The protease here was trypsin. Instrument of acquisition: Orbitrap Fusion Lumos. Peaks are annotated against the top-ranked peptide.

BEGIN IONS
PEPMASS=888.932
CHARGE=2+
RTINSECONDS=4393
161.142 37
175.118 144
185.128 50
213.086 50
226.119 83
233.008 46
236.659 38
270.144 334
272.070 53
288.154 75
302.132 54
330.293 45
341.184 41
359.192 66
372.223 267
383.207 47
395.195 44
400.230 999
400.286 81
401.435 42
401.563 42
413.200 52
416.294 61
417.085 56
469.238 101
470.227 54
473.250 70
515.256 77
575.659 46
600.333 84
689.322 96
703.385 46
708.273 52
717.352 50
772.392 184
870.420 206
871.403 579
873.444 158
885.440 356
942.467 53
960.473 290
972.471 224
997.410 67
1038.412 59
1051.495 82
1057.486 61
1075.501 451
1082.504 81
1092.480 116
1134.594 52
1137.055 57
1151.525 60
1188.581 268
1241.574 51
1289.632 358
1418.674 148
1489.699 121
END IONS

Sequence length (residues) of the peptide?
17 residues.

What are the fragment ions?
y1	175.118
y3	400.230
y4	515.256
y7	772.392
y8	873.444
y9	960.473
y10	1075.501
y11	1188.581
y12	1289.632
y13	1418.674
y14	1489.699
b3	288.154
b4	359.192
y3-17	383.207
y9-18	942.467
y10-18	1057.486
b3-18	270.144
b4-18	341.184
b5-18	470.227
internal LA	185.128
internal DP	213.086
internal PQ	226.119
internal AET	302.132
internal SLDP	413.200

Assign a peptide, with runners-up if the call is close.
{"SSLAETLDSTGSLDPQR": "near certain, 99%"}

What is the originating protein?
Solute carrier family 23 member 2 (SLC23A2, Q9UGH3), residues 70 to 86.

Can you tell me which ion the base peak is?
m/z 400.230 is y3: the last 3 residues (PQR), charge 1+.

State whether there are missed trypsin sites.
The peptide contains none.

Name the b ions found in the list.
b3 and b4.